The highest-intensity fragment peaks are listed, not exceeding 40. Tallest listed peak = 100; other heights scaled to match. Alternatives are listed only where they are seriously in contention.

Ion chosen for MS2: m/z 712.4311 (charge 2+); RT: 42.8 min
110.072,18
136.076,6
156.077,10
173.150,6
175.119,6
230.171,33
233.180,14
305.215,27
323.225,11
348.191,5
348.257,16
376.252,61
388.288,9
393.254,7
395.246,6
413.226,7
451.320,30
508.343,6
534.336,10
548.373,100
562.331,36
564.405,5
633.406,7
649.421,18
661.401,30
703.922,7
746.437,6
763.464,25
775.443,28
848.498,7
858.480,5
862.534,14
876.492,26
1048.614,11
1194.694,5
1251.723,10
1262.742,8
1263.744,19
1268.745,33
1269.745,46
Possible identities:
  (tmtpro)-AWVNTPK(tmtpro), probability 99%
Molecular formula: C54[13C]14H108N12[15N]4O16; Calculated monoisotopic mass: 1422.8480 Da; Cleavages seen: 6 of 6; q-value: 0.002; Protein match: Peroxiredoxin-1 (PRDX1, Q06830); Location: 86-92; Taxon: Homo sapiens; Observed mass: 1422.848 Da; Termini: one end was not made by the enzyme; Order not fixed by the main ion series: none
Ion assignments: y2 (548.373) | b1 (376.252) | b2 (562.331) | y1 (451.320) | b3 (661.401) | b4 (775.443) | tag ion (305.215) | b5 (876.492) | y4 (763.464) | y3 (649.421) | a1 (348.257) | y5 (862.534) | y6 (1048.614) | a2 (534.336) | precursor-NH3^2 (703.922) | a3 (633.406) | a5 (848.498) | y4-NH3 (746.437) | b5-H2O (858.480)

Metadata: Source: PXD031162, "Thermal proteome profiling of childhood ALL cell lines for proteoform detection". Biological source: Homo sapiens. Digestion enzyme: trypsin. The measurements used Q Exactive HF as the mass spectrometer and HCD for fragmentation.